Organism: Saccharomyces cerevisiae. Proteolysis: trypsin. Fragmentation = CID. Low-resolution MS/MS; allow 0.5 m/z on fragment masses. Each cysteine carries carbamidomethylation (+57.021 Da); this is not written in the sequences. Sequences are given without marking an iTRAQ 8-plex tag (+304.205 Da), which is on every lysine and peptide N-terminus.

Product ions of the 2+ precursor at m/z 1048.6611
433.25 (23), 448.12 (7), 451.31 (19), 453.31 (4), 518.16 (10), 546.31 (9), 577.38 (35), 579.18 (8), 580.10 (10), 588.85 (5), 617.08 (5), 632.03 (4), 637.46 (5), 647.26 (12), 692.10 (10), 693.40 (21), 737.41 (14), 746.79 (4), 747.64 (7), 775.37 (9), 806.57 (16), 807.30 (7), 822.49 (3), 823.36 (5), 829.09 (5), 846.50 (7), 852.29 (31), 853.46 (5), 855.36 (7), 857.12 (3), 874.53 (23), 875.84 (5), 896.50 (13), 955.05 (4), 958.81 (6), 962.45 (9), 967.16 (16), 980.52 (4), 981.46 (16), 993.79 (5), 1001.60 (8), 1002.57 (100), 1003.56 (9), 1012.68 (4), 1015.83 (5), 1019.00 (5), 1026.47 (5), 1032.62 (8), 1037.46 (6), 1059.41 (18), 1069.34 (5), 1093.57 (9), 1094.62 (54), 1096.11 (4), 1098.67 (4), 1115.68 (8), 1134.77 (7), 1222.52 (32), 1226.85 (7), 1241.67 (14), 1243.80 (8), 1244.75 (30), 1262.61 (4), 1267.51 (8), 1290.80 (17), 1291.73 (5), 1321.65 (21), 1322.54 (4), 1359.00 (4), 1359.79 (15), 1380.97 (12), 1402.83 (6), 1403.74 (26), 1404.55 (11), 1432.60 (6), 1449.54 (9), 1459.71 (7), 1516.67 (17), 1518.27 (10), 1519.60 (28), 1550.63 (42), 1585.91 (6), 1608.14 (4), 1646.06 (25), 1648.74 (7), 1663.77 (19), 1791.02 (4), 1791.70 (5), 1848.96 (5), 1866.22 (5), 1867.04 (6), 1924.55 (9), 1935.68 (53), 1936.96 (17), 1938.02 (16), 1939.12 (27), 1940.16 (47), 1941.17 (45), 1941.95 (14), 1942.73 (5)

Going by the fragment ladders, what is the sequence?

Precursor: m/z 1048.6611; charge: 2+; neutral mass: 2095.308 Da.

y ladder, read from the C-terminal end, beginning with water plus a proton (19.018):
y1 451.31: +432.29 = K(+304.21)
y3 693.40: +242.09 = tentatively E + L/I, or N + Q, order unknown
y4 806.57: +113.17 = L/I
y6 1002.57: +196.00 = tentatively P + V, order unknown
y7 1115.68: +113.11 = L/I
y8 1244.75: +129.07 = E
y9 1359.79: +115.04 = D
Delta mass, final y ion to intact peptide (MH+): 736.52 = K(+304.21) with the terminal +304.21

b ladder, read from the N-terminal end, beginning with a proton (1.007):
b1 737.41: +736.40 = K(+304.21) with the terminal +304.21
b3 981.46: +244.05 = tentatively D + E, or F + P, or L/I + M, or M(+15.99) + P, order unknown
b4 1094.62: +113.16 = L/I
b6 1290.80: +196.18 = tentatively P + V, order unknown
b7 1403.74: +112.94 = L/I
b9 1646.06: +242.32 = tentatively E + L/I, or N + Q, order unknown
From the last b ion to the whole peptide (MH+, less water): 432.24 = K(+304.21)

Sequence with mass gaps: KDEL[gap 196.18]L[gap 242.32]K. Each L may be isoleucine.

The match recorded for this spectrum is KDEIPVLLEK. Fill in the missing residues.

- PV: calculated 196.121, observed 196.18
- LE: calculated 242.127, observed 242.32
Peptide mass: 2095.302 Da (calculated).

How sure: 0.99
Assigned peaks:
m/z 451.31: y1+
m/z 693.40: y3+
m/z 806.57: y4+
m/z 453.31: y5++
m/z 1002.57: y6+
m/z 1115.68: y7+
m/z 1244.75: y8+
m/z 1359.79: y9+
m/z 737.41: b1+
m/z 981.46: b3+
m/z 1094.62: b4+
m/z 1290.80: b6+
m/z 1403.74: b7+
m/z 1646.06: b9+
m/z 433.25: y1-H2O+
m/z 1098.67: y7-NH3+
m/z 1226.85: y8-H2O+
m/z 1003.56: y6+ M+1
m/z 1291.73: b6+ M+1
m/z 1404.55: b7+ M+1